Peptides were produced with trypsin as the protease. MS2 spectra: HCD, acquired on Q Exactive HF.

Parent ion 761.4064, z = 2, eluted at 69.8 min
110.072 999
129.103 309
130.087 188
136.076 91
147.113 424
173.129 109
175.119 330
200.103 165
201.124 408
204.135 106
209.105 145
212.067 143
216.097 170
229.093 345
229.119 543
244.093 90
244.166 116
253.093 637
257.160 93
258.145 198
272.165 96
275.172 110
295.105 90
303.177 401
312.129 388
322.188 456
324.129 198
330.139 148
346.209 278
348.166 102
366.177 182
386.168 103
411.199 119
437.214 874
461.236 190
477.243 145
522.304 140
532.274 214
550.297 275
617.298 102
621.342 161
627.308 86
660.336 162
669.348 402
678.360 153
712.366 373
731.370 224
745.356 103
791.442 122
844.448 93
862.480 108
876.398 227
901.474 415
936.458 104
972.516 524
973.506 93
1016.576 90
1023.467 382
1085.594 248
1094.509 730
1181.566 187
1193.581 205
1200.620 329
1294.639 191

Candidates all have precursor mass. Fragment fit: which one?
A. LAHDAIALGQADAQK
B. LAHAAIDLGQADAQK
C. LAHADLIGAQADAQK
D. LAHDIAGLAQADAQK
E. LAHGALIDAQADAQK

LAHDIAGLAQADAQK, labeled D.

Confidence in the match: secure, 99%
Peak assignments:
  110.07 Imm-H
  129.10 y1-18
  130.09 y1-17
  147.11 y1
  200.10 internal AQ
  201.12 internal DI-28
  209.11 internal AH
  229.12 internal DI
  253.09 internal HD
  257.16 y2-18
  258.15 y2-17
  275.17 y2
  322.19 b3
  324.13 internal AHD
  346.21 y3
  366.18 internal HDI
  386.17 internal AQAD
  437.21 b4
  461.24 y4
  522.30 a5
  532.27 y5
  550.30 b5
  621.34 b6
  660.34 y6
  669.35 y13^2
  678.36 b7
  731.37 y7
  791.44 b8
  844.45 y8
  862.48 b9
  901.47 y9
  972.52 y10
  973.51 b10-17
  1085.59 y11
  1200.62 y12
Probable co-eluting peptide: NNTVAFMQAQDQR/2 at m/z 761.86, with y1 175.12, b2 229.09, y2 303.18, b3 330.14, y5 617.30, y6 745.36, y7 876.40, y8 1023.47, y9 1094.51, y10 1193.58